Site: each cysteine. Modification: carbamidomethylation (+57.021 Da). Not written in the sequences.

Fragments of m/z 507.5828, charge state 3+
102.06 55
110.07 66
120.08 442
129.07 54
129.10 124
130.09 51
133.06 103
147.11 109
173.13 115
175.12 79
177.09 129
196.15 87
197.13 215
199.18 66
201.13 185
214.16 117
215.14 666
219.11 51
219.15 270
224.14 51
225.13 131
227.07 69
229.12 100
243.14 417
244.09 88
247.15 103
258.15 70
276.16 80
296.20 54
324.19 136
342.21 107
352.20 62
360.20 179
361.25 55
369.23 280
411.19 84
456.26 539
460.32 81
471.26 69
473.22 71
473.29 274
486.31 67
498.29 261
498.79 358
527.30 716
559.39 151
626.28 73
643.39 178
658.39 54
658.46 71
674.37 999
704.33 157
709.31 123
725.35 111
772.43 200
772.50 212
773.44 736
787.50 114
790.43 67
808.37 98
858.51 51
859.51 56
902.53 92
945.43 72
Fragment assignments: imm(F) at 120.08; b2 at 201.13; y13^2 at 704.33; y1-H2O at 129.10; y7 at 709.31; a2 at 173.13; y1 at 147.11; y8 at 808.37; y2 at 276.16; y9 at 945.43; y9^2 at 473.22; y2-H2O at 258.15; imm(H) at 110.07; imm(E) at 102.06; y1-NH3 at 130.09
Rank 1: LSDFLHVSSGSDEK [0.90]
Error: +7.3 ppm
Matched intensity: 16%
Bonds covered: 7 of 13
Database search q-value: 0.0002
Protein: Dolichyl-diphosphooligosaccharide--protein glycosyltransferase subunit 1 (OST1, P41543)
Position in protein: 345-358
Organism: Saccharomyces cerevisiae
Measured neutral mass: 1519.727 Da
Another precursor seems to contribute: LDEVVVITK [z=2] - b2 at 229.12; y3 at 361.25; y4 at 460.32; y5 at 559.39; y6 at 658.46; y7 at 787.50; y8 at 902.53

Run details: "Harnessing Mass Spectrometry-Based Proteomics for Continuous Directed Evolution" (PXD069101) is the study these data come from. The biological source of the sample is Saccharomyces cerevisiae. Experimental condition: method: nano C18 LC, Orbitrap Fusion DDA, label-free. Cleaved with trypsin. The experiment used HCD for fragmentation.